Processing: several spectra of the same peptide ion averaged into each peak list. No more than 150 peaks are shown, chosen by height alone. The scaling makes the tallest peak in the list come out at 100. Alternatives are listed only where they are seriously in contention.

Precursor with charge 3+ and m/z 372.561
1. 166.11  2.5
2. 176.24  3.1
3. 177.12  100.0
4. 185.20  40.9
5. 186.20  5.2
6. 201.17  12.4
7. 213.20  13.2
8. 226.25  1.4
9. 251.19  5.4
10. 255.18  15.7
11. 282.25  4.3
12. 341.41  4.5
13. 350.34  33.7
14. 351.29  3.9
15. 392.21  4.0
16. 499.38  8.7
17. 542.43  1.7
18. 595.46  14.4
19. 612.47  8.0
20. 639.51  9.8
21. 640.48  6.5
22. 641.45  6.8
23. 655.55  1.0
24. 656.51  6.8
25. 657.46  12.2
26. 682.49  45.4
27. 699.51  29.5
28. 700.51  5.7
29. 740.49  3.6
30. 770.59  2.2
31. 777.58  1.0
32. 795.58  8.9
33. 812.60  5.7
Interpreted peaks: 177.12 [a_2], 682.49 [y_6-NH3], 350.34 [y_6²⁺], 699.51 [y_6], 255.18 [y_2-NH3], 595.46 [y_5-NH3], 795.58 [y_7-NH3], 499.38 [y_4], 612.47 [y_5], 700.51 [y_6 13C], 812.60 [y_7], 341.41 [y_6-H2O²⁺]
Candidate: GFVLSLARPR [90%]
Mods: none
Formula: C51H86N16O12

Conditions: Derived from Zea mays. Which fragmentation method? HCD. Fragments were measured at unit resolution, so match them within 0.5 m/z.